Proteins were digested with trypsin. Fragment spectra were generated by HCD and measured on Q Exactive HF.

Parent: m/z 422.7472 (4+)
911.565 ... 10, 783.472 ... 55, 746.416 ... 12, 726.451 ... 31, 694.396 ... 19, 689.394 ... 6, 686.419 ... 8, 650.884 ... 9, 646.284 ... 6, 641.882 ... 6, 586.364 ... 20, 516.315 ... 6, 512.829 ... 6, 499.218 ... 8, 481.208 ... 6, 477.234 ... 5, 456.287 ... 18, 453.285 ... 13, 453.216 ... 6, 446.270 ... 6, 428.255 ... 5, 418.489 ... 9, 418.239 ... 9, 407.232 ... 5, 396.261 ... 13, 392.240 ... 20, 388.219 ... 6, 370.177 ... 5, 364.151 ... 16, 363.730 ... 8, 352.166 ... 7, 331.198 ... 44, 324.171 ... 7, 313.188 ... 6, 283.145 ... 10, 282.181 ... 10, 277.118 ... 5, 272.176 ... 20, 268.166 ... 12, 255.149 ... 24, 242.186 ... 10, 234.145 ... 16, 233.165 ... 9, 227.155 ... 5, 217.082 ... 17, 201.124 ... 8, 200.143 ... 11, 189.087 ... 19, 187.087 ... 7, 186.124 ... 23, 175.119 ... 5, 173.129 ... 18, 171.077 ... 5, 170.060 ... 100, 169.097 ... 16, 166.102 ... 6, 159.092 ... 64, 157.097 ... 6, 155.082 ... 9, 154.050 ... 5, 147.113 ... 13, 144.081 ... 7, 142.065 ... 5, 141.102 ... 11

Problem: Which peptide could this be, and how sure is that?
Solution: SVNSEFLKINKGVPR
Match probability: 0.90

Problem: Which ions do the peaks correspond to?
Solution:
b2-H2O: 169.097
y1: 175.119
y3 2+: 186.124
y7 2+: 392.240
precursor-H2O 4+: 418.239
precursor-NH3 4+: 418.489
y4: 428.255
y8 2+: 456.287
b5-H2O: 499.218
y9 2+: 512.829
y10 2+: 586.364
y11-H2O 2+: 641.882
b6-H2O: 646.284
y11 2+: 650.884
y12 2+: 694.396
y7: 783.472
y8: 911.565